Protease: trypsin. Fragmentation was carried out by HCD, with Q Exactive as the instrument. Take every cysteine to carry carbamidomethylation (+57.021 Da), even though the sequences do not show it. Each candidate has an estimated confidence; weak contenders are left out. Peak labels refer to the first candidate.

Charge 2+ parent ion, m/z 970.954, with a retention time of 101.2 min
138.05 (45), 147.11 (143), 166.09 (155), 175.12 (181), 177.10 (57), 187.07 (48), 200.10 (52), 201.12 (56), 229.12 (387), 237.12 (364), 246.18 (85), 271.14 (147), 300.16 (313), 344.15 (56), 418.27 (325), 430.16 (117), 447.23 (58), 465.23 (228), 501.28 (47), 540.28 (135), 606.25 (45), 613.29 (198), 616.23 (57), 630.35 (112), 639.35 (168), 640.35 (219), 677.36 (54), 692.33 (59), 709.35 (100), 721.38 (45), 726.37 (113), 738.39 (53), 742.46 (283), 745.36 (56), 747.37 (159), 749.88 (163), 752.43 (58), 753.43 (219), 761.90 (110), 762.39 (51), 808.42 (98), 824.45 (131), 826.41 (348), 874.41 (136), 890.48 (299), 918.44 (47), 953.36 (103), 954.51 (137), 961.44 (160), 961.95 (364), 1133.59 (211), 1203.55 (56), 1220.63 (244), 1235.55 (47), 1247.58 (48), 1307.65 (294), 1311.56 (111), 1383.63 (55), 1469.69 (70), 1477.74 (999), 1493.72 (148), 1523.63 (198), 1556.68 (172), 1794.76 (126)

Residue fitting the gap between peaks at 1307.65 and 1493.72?
Between the peaks lies a gap of 186.07, matching tryptophan (W), for which the residue mass is 186.08.

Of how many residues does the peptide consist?
Its length is 18 residues.

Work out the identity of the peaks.
961.95: precursor-H2O++, 826.41: y15++, 418.27: y4, 1307.65: y12, 1220.63: y11, 1133.59: y10, 1523.63: b14, 747.37: y13++, 1493.72: y13, 147.11: y1, 430.16: b5-H2O, 630.35: y6, 1311.56: b12, 953.36: b9-H2O, 246.18: y2, 616.23: b6-H2O

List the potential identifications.
1. SSDGTWSSYPSRPDTAVK	99%

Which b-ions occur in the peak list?
b12 and b14.

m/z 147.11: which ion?
Ion y1 is the peak at m/z 147.11: the last residue (K), charge 1+.

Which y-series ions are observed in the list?
y1, y2, y4, y6, y10, y11, y12, y13 and y15.